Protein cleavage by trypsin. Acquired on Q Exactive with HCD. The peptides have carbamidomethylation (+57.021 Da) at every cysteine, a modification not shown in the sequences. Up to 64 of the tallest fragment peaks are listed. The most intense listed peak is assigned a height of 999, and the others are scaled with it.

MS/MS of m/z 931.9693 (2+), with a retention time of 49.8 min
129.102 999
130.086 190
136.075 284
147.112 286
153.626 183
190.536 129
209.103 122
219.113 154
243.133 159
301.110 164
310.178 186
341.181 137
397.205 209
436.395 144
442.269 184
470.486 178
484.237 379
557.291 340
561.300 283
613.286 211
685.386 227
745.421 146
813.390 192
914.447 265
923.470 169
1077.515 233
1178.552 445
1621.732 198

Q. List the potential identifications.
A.
  KLEADKTYTSLESSYK (prob. 99%)

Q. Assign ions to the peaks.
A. 129.102 y1-H2O, 130.086 y1-NH3, 136.075 imm Y, 147.112 y1, 243.133 internal-LE, 310.178 y2, 397.205 y3, 442.269 b4, 484.237 y4, 557.291 b5, 613.286 y5, 685.386 b6, 813.390 y7, 914.447 y8, 923.470 precursor-NH3 2+, 1077.515 y9, 1178.552 y10, 1621.732 y14

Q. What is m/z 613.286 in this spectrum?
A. Assignment for m/z 613.286: y5, i.e. the last 5 residues (ESSYK), charge 1+.

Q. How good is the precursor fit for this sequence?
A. The computed m/z is 931.9727; the error is therefore -3.7 ppm.

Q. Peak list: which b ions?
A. b4, b5 and b6.

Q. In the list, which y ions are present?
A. y1, y2, y3, y4, y5, y7, y8, y9, y10 and y14.